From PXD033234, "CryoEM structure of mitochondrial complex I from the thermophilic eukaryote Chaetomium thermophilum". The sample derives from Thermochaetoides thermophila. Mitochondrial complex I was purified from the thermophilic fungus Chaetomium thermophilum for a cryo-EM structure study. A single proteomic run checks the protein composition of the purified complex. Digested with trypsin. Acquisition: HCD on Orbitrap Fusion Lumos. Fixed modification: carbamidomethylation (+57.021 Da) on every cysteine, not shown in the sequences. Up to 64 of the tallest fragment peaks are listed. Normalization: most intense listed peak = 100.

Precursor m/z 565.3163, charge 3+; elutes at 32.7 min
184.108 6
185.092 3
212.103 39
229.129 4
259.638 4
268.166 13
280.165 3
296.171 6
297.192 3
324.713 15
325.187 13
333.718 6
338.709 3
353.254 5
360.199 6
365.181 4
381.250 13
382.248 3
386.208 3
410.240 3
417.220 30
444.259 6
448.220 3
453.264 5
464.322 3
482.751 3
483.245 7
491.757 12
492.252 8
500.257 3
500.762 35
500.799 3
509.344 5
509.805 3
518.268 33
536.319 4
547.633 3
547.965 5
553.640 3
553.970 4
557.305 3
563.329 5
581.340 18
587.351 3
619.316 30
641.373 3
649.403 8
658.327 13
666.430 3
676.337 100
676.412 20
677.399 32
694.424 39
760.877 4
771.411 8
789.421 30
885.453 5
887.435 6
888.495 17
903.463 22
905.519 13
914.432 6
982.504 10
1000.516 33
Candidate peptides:
#1 QGKPGIIPNLGTTGGGAR (99%)
Elemental formula: C72H124N24O23
Mass error: -0.0 ppm
Cleavages seen: 9 of 17
Organism: Chaetomium thermophilum
Precursor neutral mass: 1692.927 Da
Fragment matches:
184.108 6 internal PN-CO
185.092 3 none
212.103 39 internal PN
229.129 4 y2-NH3
259.638 4 y6++
268.166 13 internal PGI
280.165 3 none
296.171 6 b3-H2O
297.192 3 none
324.713 15 none
325.187 13 internal IPN
333.718 6 none
338.709 3 b7-H2O++
353.254 5 none
360.199 6 y4
365.181 4 none
381.250 13 internal PGII
382.248 3 none
386.208 3 y9-H2O++
410.240 3 none
417.220 30 y5
444.259 6 b9-H2O++
448.220 3 none
453.264 5 b9++
464.322 3 none
482.751 3 none
483.245 7 none
491.757 12 y11-H2O++
492.252 8 y11-NH3++
500.257 3 y6-H2O
500.762 35 y11++
500.799 3 b10-H2O++
509.344 5 none
509.805 3 b10++
518.268 33 y6
536.319 4 none
547.633 3 none
547.965 5 none
553.640 3 none
553.970 4 none
557.305 3 y12++
563.329 5 b6-H2O
581.340 18 b6
587.351 3 none
619.316 30 y7
641.373 3 none
649.403 8 none
658.327 13 y8-H2O
666.430 3 a7
676.337 100 y8
676.412 20 b7-H2O
677.399 32 b7-NH3
694.424 39 b7
760.877 4 none
771.411 8 y9-H2O
789.421 30 y9
885.453 5 y10-H2O
887.435 6 none
888.495 17 b9-NH3
903.463 22 y10
905.519 13 b9
914.432 6 none
982.504 10 y11-H2O
1000.516 33 y11